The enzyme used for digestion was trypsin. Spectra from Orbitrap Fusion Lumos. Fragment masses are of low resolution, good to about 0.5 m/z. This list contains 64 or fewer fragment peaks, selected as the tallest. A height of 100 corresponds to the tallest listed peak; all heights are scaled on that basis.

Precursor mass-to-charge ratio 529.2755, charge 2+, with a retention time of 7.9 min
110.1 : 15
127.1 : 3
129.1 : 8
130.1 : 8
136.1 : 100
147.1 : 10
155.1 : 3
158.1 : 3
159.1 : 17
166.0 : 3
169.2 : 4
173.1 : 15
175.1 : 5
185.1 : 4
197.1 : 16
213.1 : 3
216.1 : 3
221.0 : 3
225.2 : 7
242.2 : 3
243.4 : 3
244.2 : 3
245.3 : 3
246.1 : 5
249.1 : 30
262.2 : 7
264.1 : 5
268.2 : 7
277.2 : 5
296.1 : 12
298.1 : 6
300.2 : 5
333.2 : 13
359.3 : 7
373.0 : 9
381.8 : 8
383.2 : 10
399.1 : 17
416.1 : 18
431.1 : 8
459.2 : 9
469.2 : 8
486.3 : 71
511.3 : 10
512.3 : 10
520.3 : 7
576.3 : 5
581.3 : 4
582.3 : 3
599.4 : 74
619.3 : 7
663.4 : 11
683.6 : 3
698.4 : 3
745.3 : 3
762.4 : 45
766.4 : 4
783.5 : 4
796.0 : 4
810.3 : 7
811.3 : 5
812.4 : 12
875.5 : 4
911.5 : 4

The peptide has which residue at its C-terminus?
That is arginine (R).

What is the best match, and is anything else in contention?
1) (pyro)-QALYLSHSR - 0.99

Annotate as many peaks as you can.
- 175.1: y1
- 262.2: y2
- 399.1: y3
- 486.3: y4
- 599.4: y5
- 300.2: y5^2
- 762.4: y6
- 381.8: y6^2
- 875.5: y7
- 296.1: b3
- 459.2: b4
- 158.1: y1-NH3
- 469.2: y4-NH3
- 581.3: y5-H2O
- 745.3: y6-NH3
- 166.0: b2-NH3
- 155.1: a2
- 268.2: a3
- 520.3: precursor-H2O^2
- 110.1: imm(H)
- 136.1: imm(Y)

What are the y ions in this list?
y1, y2, y3, y4, y5, y6 and y7.

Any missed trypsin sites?
No missed cleavages.